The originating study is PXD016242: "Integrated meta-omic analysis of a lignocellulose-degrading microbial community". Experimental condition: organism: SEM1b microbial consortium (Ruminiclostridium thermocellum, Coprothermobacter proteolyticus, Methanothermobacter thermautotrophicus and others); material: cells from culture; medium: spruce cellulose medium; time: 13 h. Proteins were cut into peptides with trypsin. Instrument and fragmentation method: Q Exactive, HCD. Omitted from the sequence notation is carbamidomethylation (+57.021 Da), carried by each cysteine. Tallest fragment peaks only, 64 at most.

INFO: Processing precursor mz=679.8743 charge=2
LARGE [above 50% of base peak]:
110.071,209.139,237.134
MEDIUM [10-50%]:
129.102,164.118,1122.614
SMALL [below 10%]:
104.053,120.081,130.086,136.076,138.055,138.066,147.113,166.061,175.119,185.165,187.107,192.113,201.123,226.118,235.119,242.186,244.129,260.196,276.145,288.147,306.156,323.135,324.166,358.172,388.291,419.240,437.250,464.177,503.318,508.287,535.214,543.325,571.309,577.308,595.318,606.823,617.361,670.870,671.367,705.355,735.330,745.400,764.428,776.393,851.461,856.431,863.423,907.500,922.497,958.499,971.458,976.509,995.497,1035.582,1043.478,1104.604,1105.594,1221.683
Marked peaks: 147.113: y1+ +K | 260.196: y2+ +I | 388.291: y3+ +K | 503.318: y4+ +D | 617.361: y5+ +N | 764.428: y6+ +F | 851.461: y7+ +S | 922.497: y8+ +A | 1035.582: y9+ +I | 1122.614: y10+ +S | 1221.683: y11+ +V | 237.134: b2+ +HV | 324.166: b3+ +S | 437.250: b4+ +I | 508.287: b5+ +A | 595.318: b6+ +S | 856.431: b8+ +FN | 971.458: b9+ +D | 606.823: b11++ +KI | 129.102: y1-H2O+ | 130.086: y1-NH3+ | 242.186: y2-H2O+ | 1104.604: y10-H2O+ | 1105.594: y10-NH3+ | 306.156: b3-H2O+ | 419.240: b4-H2O+ | 577.308: b6-H2O+ | 209.139: a2+ | 670.870: precursor-H2O++ | 671.367: precursor-NH3++ | 187.107: int. VS | 201.123: int. SI | 244.129: int. DK | 358.172: int. NDK | 464.177: int. SFND | 110.071: imm. H | 120.081: imm. F
Likeliest peptide: HVSIASFNDKIK 99%
PTMs: none | Molecular formula: C61H99N17O18 | Theoretical neutral mass: 1357.7354 Da | Error: -1.0 ppm | Bond coverage: 11 of 11 | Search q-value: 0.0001 | Protein: Aminotransferase (Cthe_0755, A3DDG1) | Protein positions: 215-226 | Taxon: Acetivibrio thermocellus | Neutral mass: 1357.734 Da | Order taken from the database: none